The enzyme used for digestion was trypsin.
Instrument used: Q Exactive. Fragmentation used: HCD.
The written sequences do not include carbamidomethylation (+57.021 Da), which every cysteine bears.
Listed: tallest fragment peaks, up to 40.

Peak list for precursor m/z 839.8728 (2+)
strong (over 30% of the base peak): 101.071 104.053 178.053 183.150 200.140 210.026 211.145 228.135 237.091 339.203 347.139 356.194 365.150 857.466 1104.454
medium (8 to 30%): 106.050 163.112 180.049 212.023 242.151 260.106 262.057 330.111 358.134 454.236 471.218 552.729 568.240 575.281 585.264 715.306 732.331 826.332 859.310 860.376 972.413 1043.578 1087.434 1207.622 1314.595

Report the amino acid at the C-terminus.
Serine (S).

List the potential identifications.
NLQDNFQEDPIQMS (very high)

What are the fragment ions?
y1 at 106.050; y2 at 237.091; y3 at 365.150; y5 at 575.281; b2 at 228.135; b3 at 356.194; b4 at 471.218; b5 at 585.264; b6 at 732.331; b9 at 1104.454; b11 at 1314.595; y3-H2O at 347.139; b5-NH3 at 568.240; b6-NH3 at 715.306; b8-NH3 at 972.413; b9-NH3 at 1087.434; a2 at 200.140; int(PI-CO) at 183.150; int(PI) at 211.145; int(LQ) at 242.151; int(QM) at 260.106; int(PIQ) at 339.203; int(QDN) at 358.134; imm Q at 101.071; imm M at 104.053

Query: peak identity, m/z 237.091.
That peak, m/z 237.091, is y2: the last 2 residues (MS), charge 1+.